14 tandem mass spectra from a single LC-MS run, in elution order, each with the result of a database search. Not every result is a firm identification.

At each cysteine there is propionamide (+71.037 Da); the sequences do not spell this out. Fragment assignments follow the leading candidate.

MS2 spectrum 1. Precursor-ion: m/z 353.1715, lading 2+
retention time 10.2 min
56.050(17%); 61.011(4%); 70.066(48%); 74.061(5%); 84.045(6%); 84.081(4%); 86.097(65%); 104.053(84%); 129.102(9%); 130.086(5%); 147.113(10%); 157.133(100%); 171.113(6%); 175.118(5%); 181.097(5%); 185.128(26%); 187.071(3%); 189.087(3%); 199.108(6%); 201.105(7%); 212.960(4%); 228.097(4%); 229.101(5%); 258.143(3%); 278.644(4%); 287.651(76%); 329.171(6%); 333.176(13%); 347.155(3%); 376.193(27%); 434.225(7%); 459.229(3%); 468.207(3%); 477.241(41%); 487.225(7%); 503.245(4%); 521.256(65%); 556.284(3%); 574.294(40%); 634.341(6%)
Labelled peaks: 175.118 (y1 +R); 376.193 (y4 +GGS); 477.241 (y5 +T); 574.294 (y6 +P); 287.651 (y6^2); 229.101 (b2 +MP); 459.229 (y5-18); 556.284 (y6-18); 278.644 (y6-18^2); 201.105 (a2); 171.113 (internal-PT-28); 181.097 (internal-PT-18); 199.108 (internal-PT); 70.066 (immonium P); 74.061 (immonium T); 104.053 (immonium M)
Suggested sequence: MPTGGSR
Confidence: 75%
Alternative assignments: -

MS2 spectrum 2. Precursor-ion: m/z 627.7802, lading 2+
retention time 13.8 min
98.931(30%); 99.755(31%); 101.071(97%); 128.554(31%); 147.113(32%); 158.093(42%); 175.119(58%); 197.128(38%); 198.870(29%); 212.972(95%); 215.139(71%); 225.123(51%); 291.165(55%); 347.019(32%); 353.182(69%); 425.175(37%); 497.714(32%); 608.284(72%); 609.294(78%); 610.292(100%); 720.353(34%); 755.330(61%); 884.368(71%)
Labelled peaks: 147.113 (y1 +K); 291.165 (y3 +GS); 608.284 (y6 +STE); 755.330 (y7 +M(ox)); 884.368 (y8 +E); 497.714 (y9-18^2); 225.123 (b2-18); 353.182 (b3-18); 215.139 (a2); 101.071 (immonium Q)
Suggested sequence: ELQEM(ox)STEGSK
Confidence: 95%
Alternative assignments: -

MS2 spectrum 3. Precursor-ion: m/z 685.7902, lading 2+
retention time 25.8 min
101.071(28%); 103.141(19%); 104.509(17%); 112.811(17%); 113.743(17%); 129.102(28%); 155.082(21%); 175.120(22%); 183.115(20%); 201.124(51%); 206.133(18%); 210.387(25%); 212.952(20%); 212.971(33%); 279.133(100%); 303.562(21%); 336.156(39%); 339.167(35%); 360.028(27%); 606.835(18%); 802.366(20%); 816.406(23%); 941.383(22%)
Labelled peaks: no assignments
Suggested sequence: no reliable match

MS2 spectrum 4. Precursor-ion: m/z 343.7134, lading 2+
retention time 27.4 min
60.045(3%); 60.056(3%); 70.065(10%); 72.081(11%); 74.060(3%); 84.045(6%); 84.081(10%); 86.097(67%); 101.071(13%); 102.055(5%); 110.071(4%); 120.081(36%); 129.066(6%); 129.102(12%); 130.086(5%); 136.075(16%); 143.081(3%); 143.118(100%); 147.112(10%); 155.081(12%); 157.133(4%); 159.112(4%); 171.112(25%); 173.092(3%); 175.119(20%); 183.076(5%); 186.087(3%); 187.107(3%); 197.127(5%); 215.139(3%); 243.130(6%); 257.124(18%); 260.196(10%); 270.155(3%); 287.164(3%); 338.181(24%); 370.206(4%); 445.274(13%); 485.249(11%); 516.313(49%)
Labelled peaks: 147.112 (y1 +K); 260.196 (y2 +L); 445.274 (y4 +GQ); 516.313 (y5 +A); 171.112 (b2 +GL); 129.102 (y1-18); 130.086 (y1-17); 143.118 (a2); 129.066 (internal-AG); 186.087 (internal-GQ); 257.124 (internal-AGQ); 370.206 (internal-LAGQ); 84.045 (immonium Q-17); 84.081 (immonium K-17); 86.097 (immonium L/I); 101.071 (immonium Q)
Suggested sequence: GLAGQLK
Confidence: 45%
Alternative assignments: -

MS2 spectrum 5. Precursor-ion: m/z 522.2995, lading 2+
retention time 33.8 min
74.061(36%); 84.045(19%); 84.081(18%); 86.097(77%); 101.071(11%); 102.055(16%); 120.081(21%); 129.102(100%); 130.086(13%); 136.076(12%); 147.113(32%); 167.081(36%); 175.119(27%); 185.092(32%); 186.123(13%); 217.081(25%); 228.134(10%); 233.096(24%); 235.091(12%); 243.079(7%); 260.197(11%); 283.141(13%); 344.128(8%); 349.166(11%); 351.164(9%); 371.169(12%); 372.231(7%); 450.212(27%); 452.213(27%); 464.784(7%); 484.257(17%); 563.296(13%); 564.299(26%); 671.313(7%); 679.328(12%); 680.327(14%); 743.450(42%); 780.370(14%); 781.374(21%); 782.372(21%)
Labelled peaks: 147.113 (y1 +K); 260.197 (y2 +I); 743.450 (y6); 372.231 (y6^2); 464.784 (y8^2 +GK); 671.313 (b6); 129.102 (y1-18); 130.086 (y1-17); 283.141 (b3-18); 484.257 (internal-PCVI); 84.081 (immonium K-17); 86.097 (immonium L/I)
Suggested sequence: DGKPCVIIK
Confidence: 90%
Alternative assignments: -

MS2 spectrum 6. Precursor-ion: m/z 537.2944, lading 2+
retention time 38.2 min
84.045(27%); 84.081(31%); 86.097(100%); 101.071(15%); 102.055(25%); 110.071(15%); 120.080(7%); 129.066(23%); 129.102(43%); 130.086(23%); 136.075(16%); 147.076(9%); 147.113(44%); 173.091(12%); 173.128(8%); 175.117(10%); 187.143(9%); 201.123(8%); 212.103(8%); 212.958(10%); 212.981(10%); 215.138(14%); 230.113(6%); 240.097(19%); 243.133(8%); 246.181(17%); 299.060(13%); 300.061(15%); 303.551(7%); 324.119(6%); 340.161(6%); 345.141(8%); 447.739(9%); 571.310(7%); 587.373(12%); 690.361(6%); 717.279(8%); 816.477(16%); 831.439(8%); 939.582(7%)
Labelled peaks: no assignments
Suggested sequence: no reliable match

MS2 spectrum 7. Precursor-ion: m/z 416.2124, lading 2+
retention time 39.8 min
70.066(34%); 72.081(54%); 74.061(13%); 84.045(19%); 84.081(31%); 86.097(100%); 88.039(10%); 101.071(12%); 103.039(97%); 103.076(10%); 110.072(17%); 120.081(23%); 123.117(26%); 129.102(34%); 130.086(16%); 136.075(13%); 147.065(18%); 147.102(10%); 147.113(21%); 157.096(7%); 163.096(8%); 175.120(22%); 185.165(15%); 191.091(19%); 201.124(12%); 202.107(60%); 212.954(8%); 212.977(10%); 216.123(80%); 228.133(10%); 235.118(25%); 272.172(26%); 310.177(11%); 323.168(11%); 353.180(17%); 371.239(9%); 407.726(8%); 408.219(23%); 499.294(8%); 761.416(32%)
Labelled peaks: no assignments
Suggested sequence: no reliable match

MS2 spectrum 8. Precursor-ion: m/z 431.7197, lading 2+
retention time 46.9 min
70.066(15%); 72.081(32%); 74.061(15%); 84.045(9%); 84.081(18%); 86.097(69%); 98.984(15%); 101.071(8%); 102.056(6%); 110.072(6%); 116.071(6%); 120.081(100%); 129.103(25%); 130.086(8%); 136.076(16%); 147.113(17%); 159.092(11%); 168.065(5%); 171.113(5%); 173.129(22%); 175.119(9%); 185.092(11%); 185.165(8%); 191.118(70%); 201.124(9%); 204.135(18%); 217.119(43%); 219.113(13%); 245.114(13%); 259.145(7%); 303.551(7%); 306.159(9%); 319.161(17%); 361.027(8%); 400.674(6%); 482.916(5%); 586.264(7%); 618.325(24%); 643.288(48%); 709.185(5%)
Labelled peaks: no assignments
Suggested sequence: no peptide assigned

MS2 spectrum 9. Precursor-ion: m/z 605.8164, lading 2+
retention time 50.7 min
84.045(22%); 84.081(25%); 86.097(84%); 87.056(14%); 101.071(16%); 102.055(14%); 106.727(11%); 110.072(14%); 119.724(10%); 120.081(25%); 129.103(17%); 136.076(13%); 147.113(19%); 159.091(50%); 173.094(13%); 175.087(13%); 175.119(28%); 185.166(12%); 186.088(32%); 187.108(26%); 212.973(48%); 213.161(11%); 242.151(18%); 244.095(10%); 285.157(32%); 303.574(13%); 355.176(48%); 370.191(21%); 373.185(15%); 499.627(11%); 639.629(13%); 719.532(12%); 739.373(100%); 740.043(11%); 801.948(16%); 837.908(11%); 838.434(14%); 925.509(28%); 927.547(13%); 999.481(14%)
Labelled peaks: 175.119 (y1 +R); 739.373 (y7); 370.191 (y7^2); 838.434 (y8 +V); 187.108 (b2 +VS); 373.185 (b3 +W); 355.176 (b3-18); 159.091 (immonium W)
Suggested sequence: VSWVPPPADSR
Confidence: 50%
Alternative assignments: -

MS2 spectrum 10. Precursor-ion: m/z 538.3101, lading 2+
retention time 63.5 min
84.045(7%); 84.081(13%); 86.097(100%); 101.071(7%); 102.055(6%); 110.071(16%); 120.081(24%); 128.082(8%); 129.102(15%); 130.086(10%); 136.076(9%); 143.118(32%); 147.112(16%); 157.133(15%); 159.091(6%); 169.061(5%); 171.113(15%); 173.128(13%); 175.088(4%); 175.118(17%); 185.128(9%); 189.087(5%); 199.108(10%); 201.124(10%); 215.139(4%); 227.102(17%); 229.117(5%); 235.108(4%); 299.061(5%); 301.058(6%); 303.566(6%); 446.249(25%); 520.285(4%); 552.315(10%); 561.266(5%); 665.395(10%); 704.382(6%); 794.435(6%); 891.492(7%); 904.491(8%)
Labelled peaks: 175.118 (y1 +R); 552.315 (y4 +YLT); 665.395 (y5 +I); 794.435 (y6 +E); 891.492 (y7 +P); 446.249 (y7^2); 185.128 (b2 +AI); 157.133 (a2); 199.108 (internal-PE-28); 215.139 (internal-LT); 227.102 (internal-PE); 84.045 (immonium E-18); 86.097 (immonium L/I); 102.055 (immonium E); 136.076 (immonium Y)
Suggested sequence: AIPEIYLTR
Confidence: 90%
Alternative assignments: -

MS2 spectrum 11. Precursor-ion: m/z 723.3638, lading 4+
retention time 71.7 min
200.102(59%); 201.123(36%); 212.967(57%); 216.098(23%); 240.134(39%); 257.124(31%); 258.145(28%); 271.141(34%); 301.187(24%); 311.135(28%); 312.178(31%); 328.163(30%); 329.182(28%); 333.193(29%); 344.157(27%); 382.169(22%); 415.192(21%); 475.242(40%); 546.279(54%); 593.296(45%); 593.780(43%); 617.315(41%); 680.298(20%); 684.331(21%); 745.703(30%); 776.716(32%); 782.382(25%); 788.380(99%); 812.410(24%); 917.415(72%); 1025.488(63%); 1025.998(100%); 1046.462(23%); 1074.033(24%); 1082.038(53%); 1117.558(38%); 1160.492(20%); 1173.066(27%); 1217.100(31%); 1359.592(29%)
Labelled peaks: no assignments
Suggested sequence: no reliable match

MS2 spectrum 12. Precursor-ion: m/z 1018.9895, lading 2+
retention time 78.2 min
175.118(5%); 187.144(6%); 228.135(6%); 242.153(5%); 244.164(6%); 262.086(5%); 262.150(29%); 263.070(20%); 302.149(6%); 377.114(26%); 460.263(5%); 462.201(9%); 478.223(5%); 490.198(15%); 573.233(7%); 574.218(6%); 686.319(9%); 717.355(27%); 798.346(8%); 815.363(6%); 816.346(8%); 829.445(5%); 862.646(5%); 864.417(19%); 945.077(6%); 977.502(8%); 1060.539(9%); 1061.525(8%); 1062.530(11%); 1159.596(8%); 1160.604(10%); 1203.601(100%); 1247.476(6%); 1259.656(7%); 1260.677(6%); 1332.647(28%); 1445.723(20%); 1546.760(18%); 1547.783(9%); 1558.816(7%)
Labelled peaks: no assignments
Suggested sequence: unknown
Seems to contain ions of: DM(ox)NLTLEPEIFPAATDSR (2+, m/z 1018.48): 175.118 (y1); 262.150 (y2); 263.070 (b2); 377.114 (b3); 478.223 (y4); 490.198 (b4); 717.355 (y7); 864.417 (y8); 977.502 (y9); 1203.601 (y11); 1332.647 (y12); 1445.723 (y13)

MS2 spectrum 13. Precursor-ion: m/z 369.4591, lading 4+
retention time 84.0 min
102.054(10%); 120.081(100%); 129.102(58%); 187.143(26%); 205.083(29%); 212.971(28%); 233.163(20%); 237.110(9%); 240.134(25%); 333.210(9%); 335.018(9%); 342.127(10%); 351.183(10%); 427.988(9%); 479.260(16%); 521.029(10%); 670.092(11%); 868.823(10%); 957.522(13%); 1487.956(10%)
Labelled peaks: no assignments
Suggested sequence: not identified

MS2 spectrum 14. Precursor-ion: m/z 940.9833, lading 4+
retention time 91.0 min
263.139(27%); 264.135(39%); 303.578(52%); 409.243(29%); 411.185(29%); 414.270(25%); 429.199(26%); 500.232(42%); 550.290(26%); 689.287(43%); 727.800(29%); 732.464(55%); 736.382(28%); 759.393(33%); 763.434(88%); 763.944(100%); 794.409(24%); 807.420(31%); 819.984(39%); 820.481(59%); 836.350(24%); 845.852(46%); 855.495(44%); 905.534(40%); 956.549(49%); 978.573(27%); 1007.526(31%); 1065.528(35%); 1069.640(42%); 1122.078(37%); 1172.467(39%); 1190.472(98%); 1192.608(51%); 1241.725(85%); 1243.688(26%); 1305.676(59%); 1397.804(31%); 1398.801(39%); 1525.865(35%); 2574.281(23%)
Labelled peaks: no assignments
Suggested sequence: no reliable match

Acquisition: Species: Bos taurus. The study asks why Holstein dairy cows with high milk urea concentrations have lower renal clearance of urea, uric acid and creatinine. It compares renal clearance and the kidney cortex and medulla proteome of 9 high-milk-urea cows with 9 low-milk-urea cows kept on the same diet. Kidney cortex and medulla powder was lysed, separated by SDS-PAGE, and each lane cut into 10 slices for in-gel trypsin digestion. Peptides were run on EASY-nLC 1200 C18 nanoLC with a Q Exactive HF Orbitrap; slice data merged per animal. Sample conditions: strain: German Holstein; material: kidney cortex and medulla; medium: total mixed ration, 15% crude protein. Protease used: trypsin. Instrument used: Q Exactive HF.